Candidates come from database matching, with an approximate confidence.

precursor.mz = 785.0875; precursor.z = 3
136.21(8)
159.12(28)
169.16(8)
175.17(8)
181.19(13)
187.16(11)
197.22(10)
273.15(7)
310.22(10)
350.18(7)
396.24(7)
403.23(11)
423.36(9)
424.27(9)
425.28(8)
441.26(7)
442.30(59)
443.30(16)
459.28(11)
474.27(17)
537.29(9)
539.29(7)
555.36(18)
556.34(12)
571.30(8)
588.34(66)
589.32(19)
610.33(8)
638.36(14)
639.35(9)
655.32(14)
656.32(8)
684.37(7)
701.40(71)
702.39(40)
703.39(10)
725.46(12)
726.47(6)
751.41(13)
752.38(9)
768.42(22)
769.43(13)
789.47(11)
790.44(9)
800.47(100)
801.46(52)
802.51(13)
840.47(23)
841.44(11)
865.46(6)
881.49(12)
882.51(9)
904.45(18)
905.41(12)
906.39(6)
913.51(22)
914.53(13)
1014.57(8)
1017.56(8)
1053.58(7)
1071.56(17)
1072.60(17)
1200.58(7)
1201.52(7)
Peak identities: 175.17 = y(1) +R | 403.23 = y(3) +NN | 474.27 = y(4) +A | 588.34 = y(5) +N | 701.40 = y(6) +L | 800.47 = y(7) +V | 913.51 = y(8) +I | 1014.57 = y(9) +T | 1071.56 = y(10) +G | 1200.58 = y(11) +E | 187.16 = b(2) +VS | 459.28 = b(5) +TGN | 655.32 = b(7) +PV | 768.42 = b(8) +I | 881.49 = b(9) +I | 571.30 = y(5)-NH3 | 684.37 = y(6)-NH3 | 1053.58 = y(10)-H2O | 169.16 = b(2)-H2O | 442.30 = b(5)-NH3 | 539.29 = b(6)-NH3 | 638.36 = b(7)-NH3 | 751.41 = b(8)-NH3 | 159.12 = a(2) | 443.30 = b(5)-NH3 M+1 | 589.32 = y(5) M+1 | 702.39 = y(6) M+1 | 769.43 = b(8) M+1 | 801.46 = y(7) M+1 | 882.51 = b(9) M+1 | 914.53 = y(8) M+1 | 1201.52 = y(11) M+1
Rank 1: VSTGNPVIINGTEGTIVLNANNR
Assignment confidence: 0.99
Mods: none
Formula: C99H169N31O35
Calculated mass: 2352.2397 Da
Share of listed intensity explained: 68%
Backbone bonds with an ion: 15 of 22
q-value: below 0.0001
Protein: Uncharacterized protein (Tery_2960, Q110F3)
Location: 127-149
Residues the ladder does not order: V1-S2, T3-N5, P6-V7, N10-T12

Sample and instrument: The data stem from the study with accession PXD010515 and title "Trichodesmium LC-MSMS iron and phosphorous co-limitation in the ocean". The sample under study is from Trichodesmium erythraeum IMS101. Sample conditions: strain: IMS101. The protease used was trypsin. The peptides were measured on Orbitrap Fusion. Fragment tolerance: 0.5 m/z.